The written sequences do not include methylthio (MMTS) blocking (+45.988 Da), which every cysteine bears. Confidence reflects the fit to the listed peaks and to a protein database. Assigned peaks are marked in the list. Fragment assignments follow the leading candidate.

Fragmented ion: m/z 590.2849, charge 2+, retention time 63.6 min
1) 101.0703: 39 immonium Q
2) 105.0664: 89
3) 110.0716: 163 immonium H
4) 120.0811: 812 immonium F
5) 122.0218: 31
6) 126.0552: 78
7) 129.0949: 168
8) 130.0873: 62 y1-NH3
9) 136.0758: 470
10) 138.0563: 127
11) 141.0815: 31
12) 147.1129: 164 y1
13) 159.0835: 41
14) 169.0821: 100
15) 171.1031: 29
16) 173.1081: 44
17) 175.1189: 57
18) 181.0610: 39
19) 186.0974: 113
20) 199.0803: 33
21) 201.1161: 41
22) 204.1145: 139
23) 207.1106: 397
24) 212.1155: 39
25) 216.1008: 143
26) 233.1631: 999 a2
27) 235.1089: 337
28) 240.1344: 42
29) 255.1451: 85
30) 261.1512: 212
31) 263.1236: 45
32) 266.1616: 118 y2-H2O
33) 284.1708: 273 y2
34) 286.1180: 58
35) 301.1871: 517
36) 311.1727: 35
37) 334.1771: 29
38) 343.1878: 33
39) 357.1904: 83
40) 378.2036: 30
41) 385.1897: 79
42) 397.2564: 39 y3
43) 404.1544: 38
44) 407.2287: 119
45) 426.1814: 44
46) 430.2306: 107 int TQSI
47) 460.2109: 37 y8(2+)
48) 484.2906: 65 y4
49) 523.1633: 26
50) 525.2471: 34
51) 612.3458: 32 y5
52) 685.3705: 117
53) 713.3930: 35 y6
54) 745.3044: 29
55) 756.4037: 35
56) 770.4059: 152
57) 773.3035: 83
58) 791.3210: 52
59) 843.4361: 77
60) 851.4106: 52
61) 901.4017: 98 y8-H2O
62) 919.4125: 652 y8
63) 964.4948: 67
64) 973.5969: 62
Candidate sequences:
1. FICGTQSIHK | very strong
Monoisotopic mass: 1178.5576 Da; Error: -2.0 ppm; Cleavages seen: 7 of 9; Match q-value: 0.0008; Organism: Gallus gallus; Measured neutral mass: 1178.555 Da; Order not shown by the fragments: F1-I2, C3-G4

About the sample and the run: The sample originates from Gallus gallus. Recorded for this sample: strain: specific-pathogen-free White Leghorn; material: spleen; time: 4 days post-infection. Cleavage enzyme: trypsin. Instrument of acquisition: Q Exactive.